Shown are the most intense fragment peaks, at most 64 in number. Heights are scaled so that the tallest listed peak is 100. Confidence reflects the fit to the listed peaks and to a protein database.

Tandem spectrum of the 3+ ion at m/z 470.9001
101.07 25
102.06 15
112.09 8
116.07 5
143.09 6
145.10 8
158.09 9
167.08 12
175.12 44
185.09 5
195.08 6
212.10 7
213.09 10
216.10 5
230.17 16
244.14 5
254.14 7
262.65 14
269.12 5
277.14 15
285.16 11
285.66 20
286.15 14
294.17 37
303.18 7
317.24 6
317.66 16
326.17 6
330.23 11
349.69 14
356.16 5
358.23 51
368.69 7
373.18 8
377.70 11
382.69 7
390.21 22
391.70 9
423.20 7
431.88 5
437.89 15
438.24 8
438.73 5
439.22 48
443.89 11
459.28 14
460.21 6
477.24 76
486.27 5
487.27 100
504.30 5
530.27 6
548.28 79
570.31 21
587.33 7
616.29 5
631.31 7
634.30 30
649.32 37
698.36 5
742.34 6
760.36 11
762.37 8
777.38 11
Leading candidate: [TMT6plex]-QEM[Oxidation]QTASSQR
Posterior probability: 0.99
Formula: C52[13C]4H96N17[15N]O22S; Monoisotopic mass: 1409.6772 Da; Precursor mass error: +0.9 ppm; Bond coverage: 9 of 9; Residues the ladder does not order: none
Identified fragments: 175.12 y1 | 303.18 y2 | 390.21 y3 | 477.24 y4 | 548.28 y5 | 649.32 y6 | 777.38 y7 | 358.23 b1 | 487.27 b2 | 634.30 b3 | 762.37 b4 | 158.09 y1-17 | 285.16 y2-18 | 286.15 y2-17 | 373.18 y3-17 | 460.21 y4-17 | 530.27 y5-18 | 631.31 y6-18 | 760.36 y7-17 | 570.31 b3-64 | 616.29 b3-18 | 698.36 b4-64 | 330.23 a1 | 459.28 a2 | 216.10 int. SQ | 101.07 immonium Q | 102.06 immonium E | 112.09 immonium R-17 | 230.17 whole tag

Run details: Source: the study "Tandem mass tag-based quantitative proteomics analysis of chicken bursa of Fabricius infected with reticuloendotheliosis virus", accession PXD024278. Sample organism: Gallus gallus. Sample details: strain: specific-pathogen-free chicken; material: bursa of Fabricius; fraction: 5. Digestion protease: trypsin. Acquisition: HCD on Q Exactive Plus.